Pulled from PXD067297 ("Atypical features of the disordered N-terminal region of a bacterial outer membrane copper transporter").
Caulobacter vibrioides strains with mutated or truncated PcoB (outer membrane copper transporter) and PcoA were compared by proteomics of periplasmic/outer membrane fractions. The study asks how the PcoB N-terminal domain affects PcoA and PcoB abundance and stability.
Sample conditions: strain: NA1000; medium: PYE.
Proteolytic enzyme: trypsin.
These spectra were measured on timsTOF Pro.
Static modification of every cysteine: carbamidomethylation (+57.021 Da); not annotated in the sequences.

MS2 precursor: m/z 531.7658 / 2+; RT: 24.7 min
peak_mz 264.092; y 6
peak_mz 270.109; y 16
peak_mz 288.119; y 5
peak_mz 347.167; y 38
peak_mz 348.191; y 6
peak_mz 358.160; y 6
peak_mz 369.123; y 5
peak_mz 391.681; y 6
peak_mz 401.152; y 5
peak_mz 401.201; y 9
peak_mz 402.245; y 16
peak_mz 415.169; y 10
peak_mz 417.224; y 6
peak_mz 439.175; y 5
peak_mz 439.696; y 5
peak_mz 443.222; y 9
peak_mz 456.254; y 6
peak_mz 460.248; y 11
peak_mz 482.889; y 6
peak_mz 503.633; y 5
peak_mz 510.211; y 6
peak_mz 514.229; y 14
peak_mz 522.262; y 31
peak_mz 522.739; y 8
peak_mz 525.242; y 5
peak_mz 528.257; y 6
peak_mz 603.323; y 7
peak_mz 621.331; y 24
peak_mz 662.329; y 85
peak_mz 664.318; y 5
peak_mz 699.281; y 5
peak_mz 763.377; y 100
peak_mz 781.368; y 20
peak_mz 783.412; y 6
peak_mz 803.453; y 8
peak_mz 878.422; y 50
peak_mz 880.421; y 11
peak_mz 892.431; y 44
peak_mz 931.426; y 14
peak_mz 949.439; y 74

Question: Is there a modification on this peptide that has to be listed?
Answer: No modifications to list.

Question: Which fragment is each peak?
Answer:
270.109,int. GET-H2O
288.119,int. GET
347.167,y(3)
401.201,b(4)
443.222,y(4)-NH3
460.248,y(4)
514.229,b(5)-H2O
662.329,y(6)
763.377,y(7)
931.426,y(9)-H2O
949.439,y(9)

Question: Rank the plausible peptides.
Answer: IGETMALGDR 99%

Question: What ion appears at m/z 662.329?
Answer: What appears at m/z 662.329 is y(6), namely the last 6 residues (MALGDR), charge 1+.

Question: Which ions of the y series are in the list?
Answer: y3, y4, y6, y7 and y9.

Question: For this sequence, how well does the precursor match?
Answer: That is an error of -0.5 ppm, since the calculated m/z is 531.7660.

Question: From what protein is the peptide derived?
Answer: TetR-family transcriptional regulator (CCNA_01248, A0A0H3C8Z6), residues 132 to 141.